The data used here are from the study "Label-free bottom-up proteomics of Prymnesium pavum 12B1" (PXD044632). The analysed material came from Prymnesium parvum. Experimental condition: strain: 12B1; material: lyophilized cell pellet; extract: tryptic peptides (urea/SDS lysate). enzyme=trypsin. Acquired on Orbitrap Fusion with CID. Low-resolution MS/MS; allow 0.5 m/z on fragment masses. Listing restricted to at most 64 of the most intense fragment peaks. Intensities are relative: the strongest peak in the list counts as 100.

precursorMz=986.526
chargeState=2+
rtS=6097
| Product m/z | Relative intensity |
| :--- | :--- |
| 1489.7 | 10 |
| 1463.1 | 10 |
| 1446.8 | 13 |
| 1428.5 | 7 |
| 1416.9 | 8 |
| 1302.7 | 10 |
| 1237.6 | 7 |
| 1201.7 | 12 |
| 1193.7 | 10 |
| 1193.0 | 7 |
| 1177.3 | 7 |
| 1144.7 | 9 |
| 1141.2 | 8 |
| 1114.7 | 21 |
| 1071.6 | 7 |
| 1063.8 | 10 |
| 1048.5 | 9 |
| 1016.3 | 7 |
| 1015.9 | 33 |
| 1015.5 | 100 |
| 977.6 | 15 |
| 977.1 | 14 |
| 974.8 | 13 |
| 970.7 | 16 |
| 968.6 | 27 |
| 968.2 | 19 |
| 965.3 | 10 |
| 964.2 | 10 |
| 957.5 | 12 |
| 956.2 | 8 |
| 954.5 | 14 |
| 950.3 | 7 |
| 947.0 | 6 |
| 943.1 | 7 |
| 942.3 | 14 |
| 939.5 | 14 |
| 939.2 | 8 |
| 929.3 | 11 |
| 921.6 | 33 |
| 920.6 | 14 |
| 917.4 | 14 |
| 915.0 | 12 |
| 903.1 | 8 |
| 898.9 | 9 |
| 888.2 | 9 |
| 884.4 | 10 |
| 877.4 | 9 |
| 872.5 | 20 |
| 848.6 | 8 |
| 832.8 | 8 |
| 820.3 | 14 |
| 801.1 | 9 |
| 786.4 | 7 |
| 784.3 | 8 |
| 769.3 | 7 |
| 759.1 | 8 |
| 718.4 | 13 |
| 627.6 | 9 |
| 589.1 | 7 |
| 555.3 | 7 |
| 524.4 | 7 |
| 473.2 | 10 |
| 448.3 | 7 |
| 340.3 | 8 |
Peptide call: LLDALGSTSVPTVQAALC[Carbamidomethyl]R
Assignment confidence: 90%
Alternatives: none found
Matched intensity: 28% | Bond coverage: 7 of 18 | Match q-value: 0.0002 | Source protein: WW domain-containing protein (AB1Y20_023144, A0AB34JDW2) | Location: 277-295 | Protein's organism: Prymnesium parvum | Neutral mass: 1971.037 Da
Assigned peaks:
1015.5  y9
1114.7  y10
977.6  precursor-H2O++
939.5  b10-H2O
718.4  y6
1446.8  y14
1201.7  y11
957.5  b10
1302.7  y12
448.3  y3
555.3  a6